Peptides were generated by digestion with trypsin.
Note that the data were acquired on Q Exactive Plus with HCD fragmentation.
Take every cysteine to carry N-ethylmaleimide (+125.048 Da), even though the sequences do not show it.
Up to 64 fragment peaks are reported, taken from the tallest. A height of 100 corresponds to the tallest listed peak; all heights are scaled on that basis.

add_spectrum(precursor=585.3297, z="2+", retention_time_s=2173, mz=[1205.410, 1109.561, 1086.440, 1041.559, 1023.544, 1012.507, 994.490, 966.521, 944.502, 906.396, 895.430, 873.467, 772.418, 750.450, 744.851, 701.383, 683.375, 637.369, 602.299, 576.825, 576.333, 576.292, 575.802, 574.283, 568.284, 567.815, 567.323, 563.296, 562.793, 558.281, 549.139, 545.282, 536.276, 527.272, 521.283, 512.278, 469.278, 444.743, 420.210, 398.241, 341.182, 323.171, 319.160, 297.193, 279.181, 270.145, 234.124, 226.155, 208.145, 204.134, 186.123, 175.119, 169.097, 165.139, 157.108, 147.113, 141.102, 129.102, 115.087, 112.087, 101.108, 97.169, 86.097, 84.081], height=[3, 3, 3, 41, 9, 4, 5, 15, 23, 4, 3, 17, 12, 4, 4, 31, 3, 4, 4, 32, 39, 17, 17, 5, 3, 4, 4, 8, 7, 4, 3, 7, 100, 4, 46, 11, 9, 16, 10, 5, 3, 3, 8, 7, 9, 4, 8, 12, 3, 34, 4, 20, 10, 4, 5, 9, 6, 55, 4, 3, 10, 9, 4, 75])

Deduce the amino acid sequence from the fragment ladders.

Precursor m/z 585.3297, charge 2+, neutral mass 1168.645 Da.

y series, C-terminal end first, starting from the mass of water plus a proton (19.018):
y1 147.113: +128.095 = K
y2 204.134: +57.021 = G
y3 319.160: +115.026 = a gap consistent with D
y4 420.210: +101.050 = T
y? 701.383: +281.173 = an unresolved gap
y? 772.418: +71.035 = A
y? 873.467: +101.049 = T
y? 944.502: +71.035 = A
y? 1041.559: +97.057 = P
Whole peptide (MH+) minus the last y ion: 128.09 = K

b series, N-terminal residue first, counted from a proton (1.007):
b2 226.155: +225.148 = a gap consistent with K + P
b3 297.193: +71.038 = A
b4 398.241: +101.048 = T
b5 469.278: +71.037 = A
b7 637.369: +168.091 = a gap consistent with A + P
b8 750.450: +113.081 = L/I
b10 966.521: +216.071 = a gap consistent with D + T, or E + S
b11 1023.544: +57.023 = G
From: last b ion; to: whole peptide (MH+ - H2O); difference: 128.10 = K

So far the sequence reads KPATA(168.091 Da)LT(115.026 Da)GK, with masses in place of the unread parts. L stands for leucine or isoleucine, which have the same mass.

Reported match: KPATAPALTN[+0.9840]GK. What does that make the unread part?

The gap of 168.091 is PA, calculated 168.090.
The gap of 115.026 is N[+0.9840], calculated 115.027.
Whole peptide: calculated 1168.645 Da, measured 1168.645.

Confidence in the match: confident
Peak identities: [(84.081, "immonium K-NH3"), (86.097, "immonium L/I"), (101.108, "a1"), (129.102, "y1-H2O"), (141.102, "int(PA-CO)"), (147.113, "y1"), (169.097, "int(PA)"), (186.123, "y2-H2O"), (204.134, "y2"), (208.145, "b2-H2O"), (226.155, "b2"), (270.145, "int(PAT)"), (279.181, "b3-H2O"), (297.193, "b3"), (319.160, "y3"), (341.182, "int(PATA)"), (398.241, "b4"), (420.210, "y4"), (469.278, "b5"), (512.278, "b11^2+"), (521.283, "y11^2+"), (637.369, "b7"), (683.375, "y7-H2O"), (701.383, "y7"), (750.450, "b8"), (772.418, "y8"), (873.467, "y9"), (944.502, "y10"), (966.521, "b10"), (1023.544, "b11"), (1041.559, "y11")]